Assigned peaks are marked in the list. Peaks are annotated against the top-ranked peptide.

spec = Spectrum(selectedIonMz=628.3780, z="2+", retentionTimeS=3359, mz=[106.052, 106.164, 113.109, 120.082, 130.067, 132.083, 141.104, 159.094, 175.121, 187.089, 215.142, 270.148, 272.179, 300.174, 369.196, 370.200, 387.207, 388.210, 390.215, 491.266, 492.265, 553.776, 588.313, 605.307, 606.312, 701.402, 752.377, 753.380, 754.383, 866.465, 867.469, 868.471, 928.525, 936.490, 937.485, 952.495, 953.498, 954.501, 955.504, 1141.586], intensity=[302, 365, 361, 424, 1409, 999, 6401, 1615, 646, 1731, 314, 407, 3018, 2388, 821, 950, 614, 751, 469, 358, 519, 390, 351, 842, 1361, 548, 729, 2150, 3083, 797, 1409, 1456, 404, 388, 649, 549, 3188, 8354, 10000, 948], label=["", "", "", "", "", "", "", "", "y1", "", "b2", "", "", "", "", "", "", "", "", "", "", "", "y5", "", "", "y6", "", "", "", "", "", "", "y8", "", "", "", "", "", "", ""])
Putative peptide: ITINIIDQIGR (prob. 0.90)
Calculated mass: 1254.7296 Da
Share of listed intensity explained: 4%
Bond coverage: 5 of 10
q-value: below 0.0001
Residues the ladder does not order: I1-T2, N4-I5, D7-G10

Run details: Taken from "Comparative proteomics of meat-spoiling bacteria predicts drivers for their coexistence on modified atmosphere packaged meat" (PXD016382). Experimental condition: material: bacterial cells; medium: meat simulation medium; time: exponential growth phase. Enzyme: trypsin. Mass spectrometer Q Exactive HF-X, fragmentation HCD.